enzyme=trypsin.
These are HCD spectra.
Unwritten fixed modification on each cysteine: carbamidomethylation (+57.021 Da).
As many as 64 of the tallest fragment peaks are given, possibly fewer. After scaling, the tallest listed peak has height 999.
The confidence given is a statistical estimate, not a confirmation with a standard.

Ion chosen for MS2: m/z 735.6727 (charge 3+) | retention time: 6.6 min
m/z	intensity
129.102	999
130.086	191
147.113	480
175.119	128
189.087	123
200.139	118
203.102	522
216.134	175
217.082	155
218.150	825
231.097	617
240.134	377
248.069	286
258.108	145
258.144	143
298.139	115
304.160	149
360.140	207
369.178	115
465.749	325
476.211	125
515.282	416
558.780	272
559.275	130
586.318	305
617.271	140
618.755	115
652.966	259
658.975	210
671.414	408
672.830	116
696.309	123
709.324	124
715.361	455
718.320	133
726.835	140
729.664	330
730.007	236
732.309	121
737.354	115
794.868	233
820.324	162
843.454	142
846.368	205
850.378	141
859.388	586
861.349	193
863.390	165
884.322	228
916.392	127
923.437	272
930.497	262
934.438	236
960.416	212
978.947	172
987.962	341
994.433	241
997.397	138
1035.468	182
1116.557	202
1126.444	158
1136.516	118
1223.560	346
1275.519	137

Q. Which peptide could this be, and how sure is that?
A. TEEKEDEVEGESKEAPAEAK
Estimated confidence: firm, 99%
Runners-up: none

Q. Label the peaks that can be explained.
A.
129.102	y1-H2O
130.086	y1-NH3
147.113	y1
189.087	ES-CO internal
200.139	y2-H2O
203.102	a2
216.134	SK internal
217.082	ES internal
218.150	y2
231.097	b2
240.134	APA internal
258.144	y5++
298.139	EAP internal
360.140	b3
369.178	EAPA internal
465.749	y9++
515.282	y5
558.780	y11++
586.318	y6
617.271	b5
658.975	y18+++
672.830	y13++
715.361	y7
729.664	precursor-H2O+++
732.309	b6
737.354	y14++
794.868	y15++
843.454	y8
850.378	y16-H2O++
859.388	y16++
861.349	b7
923.437	y17++
930.497	y9
960.416	b8
978.947	y18-H2O++
987.962	y18++
994.433	b18++
1116.557	y11
1275.519	b11